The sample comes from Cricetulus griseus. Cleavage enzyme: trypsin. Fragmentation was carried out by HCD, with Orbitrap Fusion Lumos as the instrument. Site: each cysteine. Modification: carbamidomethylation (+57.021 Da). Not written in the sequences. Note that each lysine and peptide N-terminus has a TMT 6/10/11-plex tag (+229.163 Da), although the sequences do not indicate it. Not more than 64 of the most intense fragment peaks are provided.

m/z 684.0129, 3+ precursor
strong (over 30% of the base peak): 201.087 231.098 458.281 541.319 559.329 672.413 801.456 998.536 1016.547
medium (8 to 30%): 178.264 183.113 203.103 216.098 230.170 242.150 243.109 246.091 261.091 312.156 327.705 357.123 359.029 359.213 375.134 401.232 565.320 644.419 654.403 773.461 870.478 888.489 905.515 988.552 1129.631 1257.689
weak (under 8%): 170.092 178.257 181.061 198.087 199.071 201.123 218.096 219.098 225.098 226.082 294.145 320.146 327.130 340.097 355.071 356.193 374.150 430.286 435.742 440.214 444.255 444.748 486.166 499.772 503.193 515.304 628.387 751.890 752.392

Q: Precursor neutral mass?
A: A neutral mass of 2049.017 Da follows from (m/z − 1.00728) × 3.

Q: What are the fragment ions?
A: 219.10: y2 +EA | 320.15: y3 +T | 359.21: b1 +E | 458.28: b2 +V | 559.33: b3 +T | 672.41: b4 +L | 801.46: b5 +E | 888.49: b6 +S | 1016.55: b7 +Q | 1129.63: b8 +L | 1257.69: b9 +Q | 201.09: y2-H2O | 541.32: b3-H2O | 654.40: b4-H2O | 870.48: b6-H2O | 998.54: b7-H2O | 430.29: a2 | 644.42: a4 | 773.46: a5 | 988.55: a7 | 183.11: VT-H2O internal | 198.09: SQ-H2O internal | 201.12: VT internal | 203.10: TE-CO internal | 216.10: SQ internal | 218.10: NM-CO internal | 231.10: TE internal | 242.15: QL internal | 243.11: QN internal | 246.09: NM internal | 261.09: ME internal | 356.19: LQN internal | 357.12: NME-H2O internal | 374.15: QNM internal | 375.13: NME internal | 503.19: QNME internal | 230.17: whole tag

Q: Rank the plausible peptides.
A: EVTLESQLQNMEVTEA
Match confidence: secure, 99%

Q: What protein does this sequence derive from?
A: Serine--tRNA ligase, cytoplasmic (SARS1, P26636), residues 497 to 512.

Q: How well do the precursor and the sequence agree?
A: The m/z should be 684.0119 in theory, so the error is +1.5 ppm.